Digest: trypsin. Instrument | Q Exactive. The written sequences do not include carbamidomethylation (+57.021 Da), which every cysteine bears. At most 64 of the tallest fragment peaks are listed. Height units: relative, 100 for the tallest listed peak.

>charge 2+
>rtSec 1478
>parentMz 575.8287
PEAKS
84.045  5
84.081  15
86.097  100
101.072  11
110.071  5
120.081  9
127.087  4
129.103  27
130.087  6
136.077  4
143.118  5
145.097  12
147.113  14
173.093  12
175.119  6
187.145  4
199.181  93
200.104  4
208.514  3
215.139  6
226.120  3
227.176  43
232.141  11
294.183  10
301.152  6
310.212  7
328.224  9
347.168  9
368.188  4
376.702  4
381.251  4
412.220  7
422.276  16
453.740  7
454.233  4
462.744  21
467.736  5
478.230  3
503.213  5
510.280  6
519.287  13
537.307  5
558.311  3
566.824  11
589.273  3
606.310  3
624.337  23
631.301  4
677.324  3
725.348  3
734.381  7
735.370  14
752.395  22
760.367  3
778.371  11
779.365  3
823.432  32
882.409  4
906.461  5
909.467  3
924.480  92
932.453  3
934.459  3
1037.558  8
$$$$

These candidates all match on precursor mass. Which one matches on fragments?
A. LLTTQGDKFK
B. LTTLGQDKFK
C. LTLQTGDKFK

Best fit: A
The b and y ions that match come to 12 for A, 7 for B and 10 for C.

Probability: 0.99
Explained peaks:
  147.11 y1
  294.18 y2
  422.28 y3
  537.31 y4
  823.43 y7
  412.22 y7^2+
  924.48 y8
  462.74 y8^2+
  1037.56 y9
  519.29 y9^2+
  227.18 b2
  328.22 b3
  129.10 y1-18
  130.09 y1-17
  453.74 y8-18^2+
  454.23 y8-17^2+
  510.28 y9-18^2+
  310.21 b3-18
  199.18 a2
  566.82 parent-18^2+
  187.15 int. LT-28
  215.14 int. LT
  301.15 int. GDK
  84.05 imm Q-17
  84.08 imm K-17
  86.10 imm L/I
  101.07 imm Q
  120.08 imm F